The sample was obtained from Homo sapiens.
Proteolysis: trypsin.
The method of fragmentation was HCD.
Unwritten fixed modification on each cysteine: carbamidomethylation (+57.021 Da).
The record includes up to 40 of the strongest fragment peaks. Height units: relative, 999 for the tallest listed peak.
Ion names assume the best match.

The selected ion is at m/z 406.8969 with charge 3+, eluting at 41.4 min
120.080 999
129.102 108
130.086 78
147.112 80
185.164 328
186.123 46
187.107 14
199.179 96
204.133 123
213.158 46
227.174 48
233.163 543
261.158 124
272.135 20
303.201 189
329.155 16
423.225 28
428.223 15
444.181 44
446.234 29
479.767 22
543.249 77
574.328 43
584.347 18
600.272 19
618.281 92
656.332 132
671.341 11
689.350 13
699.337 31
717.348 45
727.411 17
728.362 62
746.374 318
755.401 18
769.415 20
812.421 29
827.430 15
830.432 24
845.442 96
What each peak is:
mz,ion
120.08,immonium F
233.16,a2
185.16,LV-CO internal
746.37,y7
303.20,y3
261.16,b2
204.13,y2
129.10,y1-H2O
845.44,y8
199.18,LL-CO internal
147.11,y1
130.09,y1-NH3
728.36,y7-H2O
227.17,LL internal
213.16,LV internal
186.12,y2-H2O
444.18,GDRD internal
574.33,y5
423.23,y8 2+
479.77,y9 2+
272.14,DR internal
329.16,GDR internal
827.43,y8-H2O
428.22,VGDR internal
187.11,y2-NH3
689.35,y6
671.34,y6-H2O
Sequences that fit:
* FLLVGDRDVGK - 99%
Calculated monoisotopic mass: 1217.6768 Da | Explained intensity: 86% | Backbone bonds with an ion: 8 of 10 | Measured neutral mass: 1217.669 Da | Order not fixed by the main ion series: F1-L2, R7-D8